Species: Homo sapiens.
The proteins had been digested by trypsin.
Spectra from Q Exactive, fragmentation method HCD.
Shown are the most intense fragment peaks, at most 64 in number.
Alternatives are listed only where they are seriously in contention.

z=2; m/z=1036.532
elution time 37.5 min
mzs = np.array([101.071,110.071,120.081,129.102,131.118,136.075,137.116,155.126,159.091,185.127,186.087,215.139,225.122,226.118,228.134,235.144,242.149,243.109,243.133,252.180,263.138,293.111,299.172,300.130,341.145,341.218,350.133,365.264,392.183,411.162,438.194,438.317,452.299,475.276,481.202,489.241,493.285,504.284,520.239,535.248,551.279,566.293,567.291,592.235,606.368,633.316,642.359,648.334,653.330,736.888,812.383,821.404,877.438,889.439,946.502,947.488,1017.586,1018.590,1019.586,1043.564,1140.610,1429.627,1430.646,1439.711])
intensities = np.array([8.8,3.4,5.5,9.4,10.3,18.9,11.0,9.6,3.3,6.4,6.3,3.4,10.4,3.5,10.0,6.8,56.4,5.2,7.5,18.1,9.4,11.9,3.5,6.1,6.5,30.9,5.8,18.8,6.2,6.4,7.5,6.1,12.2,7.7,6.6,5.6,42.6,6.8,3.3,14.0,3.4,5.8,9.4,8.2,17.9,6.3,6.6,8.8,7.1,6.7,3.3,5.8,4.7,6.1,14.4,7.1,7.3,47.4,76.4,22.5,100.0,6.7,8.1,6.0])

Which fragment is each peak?
y1+ (155.13), y2+ (252.18), y5+ (493.29), y6+ (606.37), y9+ (946.50), y10+ (1043.56), y11+ (1140.61), b2+ (242.15), b3+ (341.22), b4+ (504.28), b5+ (633.32), y1-H2O+ (137.12), y5-H2O+ (475.28), b2-NH3+ (225.12), GQ internal (186.09), QP internal (226.12), QV internal (228.13), VY-CO internal (235.14), GGQ internal (243.11), VY internal (263.14), YE internal (293.11), GGGQ internal (300.13), PQD internal (341.15), YEG internal (350.13), VYE internal (392.18), PPQD internal (438.19), QVYE internal (520.24), PPPQD internal (535.25), PPQDL internal (551.28), PPPQDL internal (648.33), imm Q (101.07), imm Y (136.08)

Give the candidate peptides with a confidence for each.
LQVYEGGGQPPPQDLPGSPK(+8) [secure, 99%]

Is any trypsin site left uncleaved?
No missed sites.

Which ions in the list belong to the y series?
y1, y2, y5, y6, y9, y10 and y11.

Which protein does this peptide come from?
Kinesin-like protein KIF18B (KIF18B, Q86Y91), residues 387 to 406.